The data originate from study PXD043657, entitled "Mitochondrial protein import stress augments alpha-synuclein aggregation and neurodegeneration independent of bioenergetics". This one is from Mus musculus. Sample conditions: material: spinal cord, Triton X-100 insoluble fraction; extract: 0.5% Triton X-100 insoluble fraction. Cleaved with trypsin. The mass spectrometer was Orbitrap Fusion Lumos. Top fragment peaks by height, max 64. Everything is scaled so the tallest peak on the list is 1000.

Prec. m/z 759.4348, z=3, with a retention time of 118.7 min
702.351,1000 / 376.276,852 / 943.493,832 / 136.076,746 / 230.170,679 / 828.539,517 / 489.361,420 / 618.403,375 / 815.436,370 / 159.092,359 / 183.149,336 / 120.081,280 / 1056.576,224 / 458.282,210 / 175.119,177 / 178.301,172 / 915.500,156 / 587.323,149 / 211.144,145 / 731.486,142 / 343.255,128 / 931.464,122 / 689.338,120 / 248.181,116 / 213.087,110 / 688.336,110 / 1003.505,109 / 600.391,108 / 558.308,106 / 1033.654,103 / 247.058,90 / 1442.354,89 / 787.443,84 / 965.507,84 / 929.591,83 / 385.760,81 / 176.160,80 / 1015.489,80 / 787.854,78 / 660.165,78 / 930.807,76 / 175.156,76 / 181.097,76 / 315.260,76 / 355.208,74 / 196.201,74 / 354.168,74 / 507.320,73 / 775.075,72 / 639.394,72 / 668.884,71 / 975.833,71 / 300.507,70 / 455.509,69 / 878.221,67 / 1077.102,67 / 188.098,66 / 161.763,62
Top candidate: [TMT6plex]-LDEDLQLYQTPLELK[TMT6plex]
Estimated probability: 99%
Mods: a TMT 6/10/11-plex tag on the N-terminus and a TMT 6/10/11-plex tag on K15
Bonds covered: 13 of 14
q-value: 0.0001
Organism: Mus musculus
Order not fixed by the main ion series: Y8-Q9
Fragment ions: {"imm. Y": 136.076, "internal-PL-CO": 183.149, "internal-PL": 211.144, "whole tag": 230.170, "a1": 315.260, "b1": 343.255, "y1": 376.276, "b2": 458.282, "y2": 489.361, "b3": 587.323, "y3-H2O": 600.391, "y3": 618.403, "b4": 702.351, "y4": 731.486, "a5": 787.443, "b5": 815.436, "y5": 828.539, "a6": 915.500, "y6": 929.591, "b6": 943.493, "b7": 1056.576}